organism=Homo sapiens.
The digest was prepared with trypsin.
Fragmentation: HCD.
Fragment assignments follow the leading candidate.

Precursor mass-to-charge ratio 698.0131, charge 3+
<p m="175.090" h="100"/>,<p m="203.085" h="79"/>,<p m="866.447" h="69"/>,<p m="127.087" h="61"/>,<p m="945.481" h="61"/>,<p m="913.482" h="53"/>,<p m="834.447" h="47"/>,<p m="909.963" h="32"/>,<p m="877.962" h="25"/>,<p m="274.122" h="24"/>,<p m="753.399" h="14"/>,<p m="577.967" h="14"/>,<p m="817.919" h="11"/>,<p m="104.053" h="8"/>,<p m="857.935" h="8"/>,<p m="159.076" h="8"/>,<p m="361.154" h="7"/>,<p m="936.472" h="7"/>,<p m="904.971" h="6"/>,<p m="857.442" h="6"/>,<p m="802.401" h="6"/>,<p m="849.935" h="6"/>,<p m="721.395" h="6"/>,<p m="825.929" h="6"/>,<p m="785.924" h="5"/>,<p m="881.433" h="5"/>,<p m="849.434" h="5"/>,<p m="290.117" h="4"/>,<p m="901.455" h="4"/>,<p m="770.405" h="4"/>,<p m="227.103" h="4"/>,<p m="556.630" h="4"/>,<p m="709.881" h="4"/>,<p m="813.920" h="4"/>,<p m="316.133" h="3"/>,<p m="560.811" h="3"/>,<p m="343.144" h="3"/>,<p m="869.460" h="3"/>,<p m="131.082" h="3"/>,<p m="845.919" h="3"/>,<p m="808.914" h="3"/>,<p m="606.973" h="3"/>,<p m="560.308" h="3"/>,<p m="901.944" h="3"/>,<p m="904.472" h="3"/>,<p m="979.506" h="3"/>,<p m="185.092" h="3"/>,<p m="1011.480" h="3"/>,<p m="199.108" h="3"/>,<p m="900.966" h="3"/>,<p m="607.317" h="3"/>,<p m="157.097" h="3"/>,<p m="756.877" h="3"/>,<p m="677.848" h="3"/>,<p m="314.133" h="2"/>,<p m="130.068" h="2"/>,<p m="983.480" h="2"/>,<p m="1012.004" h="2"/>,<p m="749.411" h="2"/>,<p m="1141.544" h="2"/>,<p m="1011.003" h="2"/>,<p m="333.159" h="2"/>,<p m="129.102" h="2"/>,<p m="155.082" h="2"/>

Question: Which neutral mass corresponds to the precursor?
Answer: 2091.017 Da, obtained as 3 × (m/z − 1.00728).

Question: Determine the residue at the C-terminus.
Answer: It is lysine (K).

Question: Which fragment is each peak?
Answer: y(5) (749.41), y(8)++ (560.31), y(11)++ (709.88), y(12)++ (753.40), y(13)++ (817.92), y(14)++ (866.45), y(15)++ (909.96), y(15)+++ (606.97), y(16)++ (945.48), y(17)++ (1011.00), b(2) (203.09), b(3) (274.12), b(4) (361.15), y(1)-H2O (129.10), y(12)-CH4SO++ (721.40), y(13)-CH4SO++ (785.92), y(13)-H2O++ (808.91), y(14)-CH4SO++ (834.45), y(14)-H2O++ (857.44), y(14)-NH3++ (857.94), y(15)-CH4SO++ (877.96), y(15)-NH3++ (901.46), y(16)-CH4SO++ (913.48), y(16)-H2O++ (936.47), b(4)-H2O (343.14), a(2) (175.09), a(4) (333.16), internal-AS-CO (131.08), internal-SP-CO (157.10), internal-AS (159.08), internal-SP (185.09), internal-PE-CO (199.11), internal-PE (227.10), internal-MAS (290.12), internal-SPE (314.13), imm(M) (104.05), y(8)++ M+1 (560.81)

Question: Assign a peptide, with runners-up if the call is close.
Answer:
1. AMASPESGLEVRDRM[+15.9949]WLK - 98%